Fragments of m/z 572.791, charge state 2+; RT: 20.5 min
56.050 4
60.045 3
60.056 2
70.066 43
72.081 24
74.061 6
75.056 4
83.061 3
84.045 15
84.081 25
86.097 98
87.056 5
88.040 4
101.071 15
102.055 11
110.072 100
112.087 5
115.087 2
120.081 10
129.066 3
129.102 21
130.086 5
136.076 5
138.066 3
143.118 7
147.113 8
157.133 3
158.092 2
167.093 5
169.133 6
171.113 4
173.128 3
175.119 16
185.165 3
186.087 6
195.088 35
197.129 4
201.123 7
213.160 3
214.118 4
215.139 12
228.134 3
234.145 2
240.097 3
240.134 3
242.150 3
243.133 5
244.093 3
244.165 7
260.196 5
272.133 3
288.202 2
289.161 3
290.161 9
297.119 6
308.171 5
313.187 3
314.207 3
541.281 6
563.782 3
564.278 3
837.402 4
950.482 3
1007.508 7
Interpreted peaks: 175.119 y1 +R | 289.161 y2 +N | 837.402 y6 | 950.482 y7 +I | 1007.508 y8 +G | 195.088 b2 +HG | 308.171 b3 +I | 158.092 y1-NH3 | 272.133 y2-NH3 | 290.161 b3-H2O | 167.093 a2 | 563.782 precursor-H2O^2 | 564.278 precursor-NH3^2 | 143.118 int. GI-CO | 171.113 int. GI | 228.134 int. IN | 86.097 immonium L/I | 87.056 immonium N | 110.072 immonium H | 112.087 immonium R-NH3 | 120.081 immonium F
Best hit: HGINC[+71.0371]FINR
Certainty: 99%
Chemical formula: C49H77N17O13S
Explained intensity: 51%
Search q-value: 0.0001
Source protein: T-complex protein 1 subunit beta (CCT2, P78371)
Location: 285-293

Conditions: The sample was sourced from Homo sapiens. Protein cleavage by trypsin. Acquired on Q Exactive HF with HCD.